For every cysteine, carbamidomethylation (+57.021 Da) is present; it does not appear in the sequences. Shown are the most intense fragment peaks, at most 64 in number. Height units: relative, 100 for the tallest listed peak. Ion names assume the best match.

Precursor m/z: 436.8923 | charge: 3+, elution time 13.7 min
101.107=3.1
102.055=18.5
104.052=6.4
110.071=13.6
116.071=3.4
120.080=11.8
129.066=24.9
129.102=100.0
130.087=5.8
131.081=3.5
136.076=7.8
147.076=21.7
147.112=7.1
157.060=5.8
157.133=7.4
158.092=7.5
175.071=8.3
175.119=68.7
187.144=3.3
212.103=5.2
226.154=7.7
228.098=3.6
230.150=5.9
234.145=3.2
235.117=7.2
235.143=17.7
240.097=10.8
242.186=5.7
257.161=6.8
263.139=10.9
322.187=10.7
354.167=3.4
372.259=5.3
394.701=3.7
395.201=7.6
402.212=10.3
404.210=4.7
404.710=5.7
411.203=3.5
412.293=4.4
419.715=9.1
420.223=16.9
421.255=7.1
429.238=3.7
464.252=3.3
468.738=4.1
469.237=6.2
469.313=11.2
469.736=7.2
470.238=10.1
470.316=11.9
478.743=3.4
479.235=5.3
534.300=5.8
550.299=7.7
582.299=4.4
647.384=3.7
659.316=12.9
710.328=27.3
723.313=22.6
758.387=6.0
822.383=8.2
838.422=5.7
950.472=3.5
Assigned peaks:
| m/z | ion |
|---|---|
| 147.112 | y1 |
| 234.145 | y2 |
| 723.313 | y6 |
| 822.383 | y7 |
| 950.472 | y8 |
| 175.071 | b2 |
| 129.102 | y1-H2O |
| 130.087 | y1-NH3 |
| 659.316 | y6-CH4SO |
| 758.387 | y7-CH4SO |
| 157.060 | b2-H2O |
| 228.098 | b3-H2O |
| 235.143 | b5-H2O²⁺ |
| 147.076 | a2 |
| 101.107 | immonium K |
| 104.052 | immonium M |
Sequence: SSAIKVPM(+15.99)MNSK
Assignment confidence: leaning
Next best: SSAIKVPMM(+15.99)NSK (doubtful)
Precursor neutral mass: 1307.655 Da
Likely co-fragmented peptide: EQLTKCEVFR (3+, m/z 437.22): y1 175.119, y2 322.187, y3 421.255, y4 550.299, y5 710.328, y6 838.422

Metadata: The protease used was trypsin. Spectra were acquired on Orbitrap Exploris 480.